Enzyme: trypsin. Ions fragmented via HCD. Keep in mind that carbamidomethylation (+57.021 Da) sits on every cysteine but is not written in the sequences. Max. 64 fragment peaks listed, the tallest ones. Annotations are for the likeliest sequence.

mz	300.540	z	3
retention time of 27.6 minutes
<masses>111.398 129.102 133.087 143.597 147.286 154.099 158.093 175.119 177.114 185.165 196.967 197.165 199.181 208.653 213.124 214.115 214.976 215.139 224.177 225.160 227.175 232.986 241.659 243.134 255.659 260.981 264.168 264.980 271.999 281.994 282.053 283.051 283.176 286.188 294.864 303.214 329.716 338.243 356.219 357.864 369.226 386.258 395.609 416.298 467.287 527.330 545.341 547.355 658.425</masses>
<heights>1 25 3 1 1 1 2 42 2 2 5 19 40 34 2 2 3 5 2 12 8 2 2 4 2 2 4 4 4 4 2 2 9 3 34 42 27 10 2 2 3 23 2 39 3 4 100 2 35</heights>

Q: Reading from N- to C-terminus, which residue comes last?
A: It is arginine (R).

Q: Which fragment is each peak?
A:
143.597,y2-NH3++
158.093,y1-NH3+
175.119,y1+
199.181,internal II-CO
208.653,y3++
215.139,internal IE-CO
224.177,b2-H2O+
225.160,b2-NH3+
227.175,internal II
243.134,internal IE
264.168,y4-H2O++
286.188,y2-NH3+
294.864,precursor-NH3+++
303.214,y2+
329.716,y5++
338.243,b3-NH3+
356.219,internal IIE
386.258,y6++
416.298,y3+
467.287,b4-NH3+
527.330,y4-H2O+
545.341,y4+
658.425,y5+

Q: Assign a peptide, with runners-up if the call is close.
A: {"KIIELKR": "confident"}

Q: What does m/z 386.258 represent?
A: The ion y6++ gives the peak at m/z 386.258; it corresponds to the last 6 residues (IIELKR), charge 2+.